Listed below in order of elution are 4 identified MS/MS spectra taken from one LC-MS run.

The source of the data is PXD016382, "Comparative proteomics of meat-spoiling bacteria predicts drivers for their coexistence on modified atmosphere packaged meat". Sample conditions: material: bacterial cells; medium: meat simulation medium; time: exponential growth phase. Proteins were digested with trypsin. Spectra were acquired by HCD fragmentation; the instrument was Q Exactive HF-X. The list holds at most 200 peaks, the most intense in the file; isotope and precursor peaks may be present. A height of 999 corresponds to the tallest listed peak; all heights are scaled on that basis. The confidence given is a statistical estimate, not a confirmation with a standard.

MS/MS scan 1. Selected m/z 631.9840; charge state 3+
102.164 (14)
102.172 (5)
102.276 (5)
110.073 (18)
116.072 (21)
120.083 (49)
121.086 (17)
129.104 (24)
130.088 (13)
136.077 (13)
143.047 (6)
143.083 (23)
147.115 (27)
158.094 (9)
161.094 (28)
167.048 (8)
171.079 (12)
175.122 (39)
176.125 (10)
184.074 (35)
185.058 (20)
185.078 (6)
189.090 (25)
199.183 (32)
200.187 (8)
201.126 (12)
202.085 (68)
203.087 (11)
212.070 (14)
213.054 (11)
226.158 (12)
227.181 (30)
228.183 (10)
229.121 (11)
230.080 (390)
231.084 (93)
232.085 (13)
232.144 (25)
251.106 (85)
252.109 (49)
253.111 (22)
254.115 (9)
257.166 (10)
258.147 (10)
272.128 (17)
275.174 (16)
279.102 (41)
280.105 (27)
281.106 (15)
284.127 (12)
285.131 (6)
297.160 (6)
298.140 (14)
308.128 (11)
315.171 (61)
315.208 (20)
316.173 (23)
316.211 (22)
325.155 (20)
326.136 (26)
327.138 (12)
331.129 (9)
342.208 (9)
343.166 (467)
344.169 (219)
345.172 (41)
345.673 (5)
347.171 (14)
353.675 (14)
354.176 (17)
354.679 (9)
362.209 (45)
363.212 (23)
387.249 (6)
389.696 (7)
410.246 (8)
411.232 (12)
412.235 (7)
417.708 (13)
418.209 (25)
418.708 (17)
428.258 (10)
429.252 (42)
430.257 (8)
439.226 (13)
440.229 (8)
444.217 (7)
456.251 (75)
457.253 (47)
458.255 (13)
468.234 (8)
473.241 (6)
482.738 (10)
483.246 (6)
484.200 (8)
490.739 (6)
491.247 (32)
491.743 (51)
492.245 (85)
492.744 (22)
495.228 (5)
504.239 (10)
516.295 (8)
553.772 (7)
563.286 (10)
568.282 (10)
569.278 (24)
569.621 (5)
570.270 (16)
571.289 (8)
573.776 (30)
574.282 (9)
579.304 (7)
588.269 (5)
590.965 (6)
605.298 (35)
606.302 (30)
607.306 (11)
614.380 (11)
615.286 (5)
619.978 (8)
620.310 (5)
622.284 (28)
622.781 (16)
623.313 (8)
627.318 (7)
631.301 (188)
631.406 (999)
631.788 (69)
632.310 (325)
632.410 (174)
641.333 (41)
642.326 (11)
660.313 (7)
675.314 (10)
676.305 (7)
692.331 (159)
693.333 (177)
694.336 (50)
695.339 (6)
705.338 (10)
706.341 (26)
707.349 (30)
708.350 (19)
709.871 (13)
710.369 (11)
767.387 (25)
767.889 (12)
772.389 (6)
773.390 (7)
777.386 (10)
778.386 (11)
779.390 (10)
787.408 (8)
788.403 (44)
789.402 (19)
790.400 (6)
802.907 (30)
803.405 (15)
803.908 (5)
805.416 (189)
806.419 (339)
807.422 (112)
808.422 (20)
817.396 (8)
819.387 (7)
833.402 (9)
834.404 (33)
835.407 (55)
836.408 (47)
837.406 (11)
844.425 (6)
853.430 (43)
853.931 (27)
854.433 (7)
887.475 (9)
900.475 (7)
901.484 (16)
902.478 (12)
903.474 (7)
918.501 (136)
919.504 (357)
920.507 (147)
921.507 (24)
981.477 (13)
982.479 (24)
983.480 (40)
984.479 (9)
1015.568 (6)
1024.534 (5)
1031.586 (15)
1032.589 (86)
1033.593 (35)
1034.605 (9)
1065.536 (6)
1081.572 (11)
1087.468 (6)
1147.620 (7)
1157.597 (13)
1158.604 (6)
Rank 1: STTADSHLGHVFPDGPQK
Conf.: near certain, 99%
Alternative assignments: none in contention
Calculated mass: 1892.9017 Da | Precursor mass error: +15.0 ppm | Intensity explained: 17% | Species: Brochothrix thermosphacta
Peak identities: 147.115 = y1+, 275.174 = y2+, 429.252 = y4+, 641.333 = y6+, 788.403 = y7+, 887.475 = y8+, 1024.534 = y9+, 709.871 = y13++, 767.387 = y14++, 802.907 = y15++, 853.430 = y16++, 189.090 = b2+, 504.239 = b10++, 553.772 = b11++, 129.104 = y1-H2O+, 130.088 = y1-NH3+, 257.166 = y2-H2O+, 258.147 = y2-NH3+, 844.425 = y16-H2O++, 171.079 = b2-H2O+, 272.128 = b3-H2O+, 343.166 = b4-H2O+, 495.228 = b10-H2O++, 161.094 = a2+, 110.073 = immonium H, 120.083 = immonium F, 344.169 = b4-H2O+ iso1, 345.172 = b4-H2O+ iso2, 430.257 = y4+ iso1, 710.369 = y13++ iso1, 767.889 = y14++ iso1, 789.402 = y7+ iso1, 790.400 = y7+ iso2, 803.405 = y15++ iso1, 803.908 = y15++ iso2, 853.931 = y16++ iso1, 854.433 = y16++ iso2
Looks chimeric with: NDIILSNESQK, charge 2, m/z 630.83; its peaks: 230.080 = b2+, 362.209 = y3+, 456.251 = b4+, 605.298 = y5+, 692.331 = y6+, 805.416 = y7+, 918.501 = y8+, 1031.586 = y9+

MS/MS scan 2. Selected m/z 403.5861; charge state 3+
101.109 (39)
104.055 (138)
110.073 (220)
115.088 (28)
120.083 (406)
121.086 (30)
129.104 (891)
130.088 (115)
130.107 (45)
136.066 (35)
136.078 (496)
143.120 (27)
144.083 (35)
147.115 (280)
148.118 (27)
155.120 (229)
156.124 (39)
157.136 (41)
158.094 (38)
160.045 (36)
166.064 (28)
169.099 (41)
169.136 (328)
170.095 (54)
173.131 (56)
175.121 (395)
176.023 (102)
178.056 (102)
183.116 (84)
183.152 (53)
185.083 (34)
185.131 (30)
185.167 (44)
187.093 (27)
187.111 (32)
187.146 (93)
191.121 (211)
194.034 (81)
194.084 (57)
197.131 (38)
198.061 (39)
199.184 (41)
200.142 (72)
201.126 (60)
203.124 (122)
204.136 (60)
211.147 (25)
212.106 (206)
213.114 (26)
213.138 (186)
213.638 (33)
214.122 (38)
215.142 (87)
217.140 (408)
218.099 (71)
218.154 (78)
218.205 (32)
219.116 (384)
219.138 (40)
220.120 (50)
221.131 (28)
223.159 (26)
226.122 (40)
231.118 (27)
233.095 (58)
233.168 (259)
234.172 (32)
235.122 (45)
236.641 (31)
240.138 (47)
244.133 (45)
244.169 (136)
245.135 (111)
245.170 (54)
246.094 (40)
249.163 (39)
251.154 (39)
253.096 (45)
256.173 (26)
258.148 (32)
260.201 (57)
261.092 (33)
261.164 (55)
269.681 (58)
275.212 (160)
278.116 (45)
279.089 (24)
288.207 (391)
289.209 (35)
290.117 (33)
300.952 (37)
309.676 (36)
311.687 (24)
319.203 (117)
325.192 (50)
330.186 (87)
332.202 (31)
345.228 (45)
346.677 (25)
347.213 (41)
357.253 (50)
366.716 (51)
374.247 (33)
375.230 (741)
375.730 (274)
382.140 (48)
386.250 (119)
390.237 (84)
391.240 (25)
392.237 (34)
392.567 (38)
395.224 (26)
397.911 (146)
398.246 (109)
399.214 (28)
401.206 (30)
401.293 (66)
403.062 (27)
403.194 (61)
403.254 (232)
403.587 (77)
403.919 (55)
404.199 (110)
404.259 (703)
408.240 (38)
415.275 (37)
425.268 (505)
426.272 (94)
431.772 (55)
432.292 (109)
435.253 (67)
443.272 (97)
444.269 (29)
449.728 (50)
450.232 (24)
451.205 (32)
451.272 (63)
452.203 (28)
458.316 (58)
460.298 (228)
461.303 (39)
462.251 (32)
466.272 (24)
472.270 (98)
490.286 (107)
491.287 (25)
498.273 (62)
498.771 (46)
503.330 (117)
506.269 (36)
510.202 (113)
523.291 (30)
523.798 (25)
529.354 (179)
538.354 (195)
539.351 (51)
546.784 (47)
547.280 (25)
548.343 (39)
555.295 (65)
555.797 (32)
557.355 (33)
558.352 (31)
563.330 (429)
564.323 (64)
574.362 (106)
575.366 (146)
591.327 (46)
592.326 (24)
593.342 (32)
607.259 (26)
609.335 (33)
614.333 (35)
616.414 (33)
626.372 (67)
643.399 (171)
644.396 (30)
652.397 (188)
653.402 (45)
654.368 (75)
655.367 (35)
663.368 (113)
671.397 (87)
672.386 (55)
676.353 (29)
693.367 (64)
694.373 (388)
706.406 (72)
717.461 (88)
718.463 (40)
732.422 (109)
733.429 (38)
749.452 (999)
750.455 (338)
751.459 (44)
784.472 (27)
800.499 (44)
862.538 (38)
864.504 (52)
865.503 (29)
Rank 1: KAFIPNIHIR
Conf.: near certain, 99%
Alternative assignments: none in contention
Calculated mass: 1207.7190 Da | Precursor mass error: +14.5 ppm | Intensity explained: 37%
Peak identities: 175.121 = y1+, 288.207 = y2+, 425.268 = y3+, 213.138 = y3++, 538.354 = y4+, 269.681 = y4++, 652.397 = y5+, 749.452 = y6+, 375.230 = y6++, 862.538 = y7+, 431.772 = y7++, 200.142 = b2+, 347.213 = b3+, 460.298 = b4+, 557.355 = b5+, 671.397 = b6+, 158.094 = y1-NH3+, 408.240 = y3-NH3+, 261.164 = y4-NH3++, 732.422 = y6-NH3+, 366.716 = y6-NH3++, 183.116 = b2-NH3+, 330.186 = b3-NH3+, 443.272 = b4-NH3+, 654.368 = b6-NH3+, 101.109 = a1+, 529.354 = a5+, 643.399 = a6+, 397.911 = precursor-NH3+++, 403.587 = precursor+++, 325.192 = internal IPN, 332.202 = internal AFI, 462.251 = internal PNIH, 110.073 = immonium H, 120.083 = immonium F, 121.086 = immonium F iso1, 213.638 = y3++ iso1, 289.209 = y2+ iso1, 375.730 = y6++ iso1, 398.246 = precursor-NH3+++ iso1, 403.919 = precursor+++ iso1, 426.272 = y3+ iso1, 461.303 = b4+ iso1, 644.396 = a6+ iso1, 653.402 = y5+ iso1, 655.367 = b6-NH3+ iso1, 733.429 = y6-NH3+ iso1, 750.455 = y6+ iso1, 751.459 = y6+ iso2

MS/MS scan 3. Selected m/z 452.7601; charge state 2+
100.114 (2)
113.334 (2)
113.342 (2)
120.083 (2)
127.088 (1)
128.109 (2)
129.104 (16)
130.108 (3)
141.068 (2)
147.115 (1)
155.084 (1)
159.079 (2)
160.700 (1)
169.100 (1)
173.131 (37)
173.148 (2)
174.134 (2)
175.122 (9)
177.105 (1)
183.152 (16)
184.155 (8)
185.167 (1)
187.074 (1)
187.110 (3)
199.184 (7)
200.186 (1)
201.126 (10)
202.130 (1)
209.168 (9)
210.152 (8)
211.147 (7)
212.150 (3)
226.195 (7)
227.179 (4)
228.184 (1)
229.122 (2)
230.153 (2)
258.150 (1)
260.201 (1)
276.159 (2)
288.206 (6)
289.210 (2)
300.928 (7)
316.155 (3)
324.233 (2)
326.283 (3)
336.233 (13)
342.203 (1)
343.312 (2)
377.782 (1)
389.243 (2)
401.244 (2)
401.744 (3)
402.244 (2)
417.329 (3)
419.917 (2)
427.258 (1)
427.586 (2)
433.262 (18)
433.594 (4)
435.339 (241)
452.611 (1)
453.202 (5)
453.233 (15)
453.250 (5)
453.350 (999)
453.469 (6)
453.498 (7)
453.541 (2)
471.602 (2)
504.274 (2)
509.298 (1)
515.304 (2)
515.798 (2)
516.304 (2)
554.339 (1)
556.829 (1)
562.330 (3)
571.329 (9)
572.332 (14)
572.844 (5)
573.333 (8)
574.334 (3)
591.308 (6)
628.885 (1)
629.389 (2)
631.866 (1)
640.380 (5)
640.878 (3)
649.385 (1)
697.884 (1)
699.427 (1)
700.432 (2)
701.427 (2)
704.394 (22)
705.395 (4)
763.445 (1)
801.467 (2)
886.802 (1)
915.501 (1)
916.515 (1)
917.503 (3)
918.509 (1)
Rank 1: SILSDLEK
Conf.: very likely, 90%
Alternative assignments: none in contention
Calculated mass: 903.4913 Da | Precursor mass error: +15.8 ppm | Intensity explained: 5% | Species: Brochothrix thermosphacta
Peak identities: 147.115 = y1+, 276.159 = y2+, 389.243 = y3+, 504.274 = y4+, 591.308 = y5+, 704.394 = y6+, 201.126 = b2+, 401.244 = b4+, 173.131 = a2+, 174.134 = a2+ iso1, 202.130 = b2+ iso1, 705.395 = y6+ iso1

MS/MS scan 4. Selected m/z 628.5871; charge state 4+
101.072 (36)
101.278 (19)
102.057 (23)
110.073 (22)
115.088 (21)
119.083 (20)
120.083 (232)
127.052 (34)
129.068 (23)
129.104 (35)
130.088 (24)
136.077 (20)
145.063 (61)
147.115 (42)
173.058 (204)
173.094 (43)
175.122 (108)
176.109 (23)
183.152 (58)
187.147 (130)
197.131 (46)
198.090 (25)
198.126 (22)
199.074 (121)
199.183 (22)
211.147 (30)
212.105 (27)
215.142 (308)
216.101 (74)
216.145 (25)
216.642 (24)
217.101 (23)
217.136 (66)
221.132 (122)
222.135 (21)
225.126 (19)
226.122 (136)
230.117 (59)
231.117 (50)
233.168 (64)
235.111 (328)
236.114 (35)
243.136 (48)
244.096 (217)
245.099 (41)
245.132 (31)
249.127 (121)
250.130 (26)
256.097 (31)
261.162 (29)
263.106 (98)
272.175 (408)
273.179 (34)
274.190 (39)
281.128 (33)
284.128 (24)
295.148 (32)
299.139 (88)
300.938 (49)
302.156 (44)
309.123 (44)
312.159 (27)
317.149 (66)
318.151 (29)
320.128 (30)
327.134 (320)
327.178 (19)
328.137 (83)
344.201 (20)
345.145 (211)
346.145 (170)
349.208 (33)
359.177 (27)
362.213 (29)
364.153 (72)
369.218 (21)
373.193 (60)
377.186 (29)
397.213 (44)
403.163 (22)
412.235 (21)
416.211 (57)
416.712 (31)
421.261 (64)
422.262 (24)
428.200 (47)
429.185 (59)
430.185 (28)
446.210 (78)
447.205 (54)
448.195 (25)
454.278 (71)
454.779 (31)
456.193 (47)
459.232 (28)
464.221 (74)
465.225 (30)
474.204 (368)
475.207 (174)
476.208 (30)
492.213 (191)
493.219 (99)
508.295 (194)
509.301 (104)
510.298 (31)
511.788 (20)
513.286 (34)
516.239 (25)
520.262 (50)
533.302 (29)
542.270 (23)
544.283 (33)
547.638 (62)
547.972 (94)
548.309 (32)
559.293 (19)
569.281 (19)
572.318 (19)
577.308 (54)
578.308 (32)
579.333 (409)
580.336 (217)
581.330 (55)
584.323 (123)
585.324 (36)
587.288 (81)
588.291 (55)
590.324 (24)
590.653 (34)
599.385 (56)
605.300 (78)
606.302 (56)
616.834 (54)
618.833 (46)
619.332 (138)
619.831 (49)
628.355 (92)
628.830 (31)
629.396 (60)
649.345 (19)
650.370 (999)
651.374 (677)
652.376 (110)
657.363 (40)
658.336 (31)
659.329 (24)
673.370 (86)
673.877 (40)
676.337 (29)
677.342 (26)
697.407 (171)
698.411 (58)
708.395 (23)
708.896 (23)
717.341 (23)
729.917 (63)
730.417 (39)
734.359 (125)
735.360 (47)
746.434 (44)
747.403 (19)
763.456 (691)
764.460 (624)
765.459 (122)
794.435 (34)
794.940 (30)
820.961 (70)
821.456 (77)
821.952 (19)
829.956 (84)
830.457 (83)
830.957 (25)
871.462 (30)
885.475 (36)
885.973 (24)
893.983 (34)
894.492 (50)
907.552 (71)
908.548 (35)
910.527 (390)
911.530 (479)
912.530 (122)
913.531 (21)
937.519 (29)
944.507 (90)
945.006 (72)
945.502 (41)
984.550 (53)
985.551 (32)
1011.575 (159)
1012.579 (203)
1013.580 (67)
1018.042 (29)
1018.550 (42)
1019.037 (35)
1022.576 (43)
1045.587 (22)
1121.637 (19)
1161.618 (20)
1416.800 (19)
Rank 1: DFTLFTQAELLASHSNHPEIIK
Conf.: very likely, 90%
Alternative assignments: none in contention
Calculated mass: 2510.2805 Da | Precursor mass error: +15.4 ppm | Intensity explained: 14% | Species: Brochothrix thermosphacta
Peak identities: 147.115 = y1+, 187.147 = y3++, 599.385 = y5+, 937.519 = y8+, 1161.618 = y10+, 616.834 = y11++, 673.370 = y12++, 729.917 = y13++, 794.435 = y14++, 829.956 = y15++, 893.983 = y16++, 944.507 = y17++, 1018.042 = y18++, 263.106 = b2+, 364.153 = b3+, 129.104 = y1-H2O+, 130.088 = y1-NH3+, 820.961 = y15-H2O++, 821.456 = y15-NH3++, 885.475 = y16-NH3++, 459.232 = b4-H2O+, 235.111 = a2+, 101.072 = immonium Q, 102.057 = immonium E, 110.073 = immonium H, 120.083 = immonium F, 236.114 = a2+ iso1, 673.877 = y12++ iso1, 730.417 = y13++ iso1, 794.940 = y14++ iso1, 821.952 = y15-NH3++ iso1, 830.457 = y15++ iso1, 830.957 = y15++ iso2, 885.973 = y16-NH3++ iso1, 894.492 = y16++ iso1, 945.006 = y17++ iso1, 945.502 = y17++ iso2, 1018.550 = y18++ iso1
Looks chimeric with: EIPQFFVDPIIATHAGK, charge 3, m/z 628.35; its peaks: 243.136 = b2+, 412.235 = y4+, 513.286 = y5+, 584.323 = y6+, 697.407 = y7+, 907.552 = y9+, 1022.576 = y10+, 1121.637 = y11+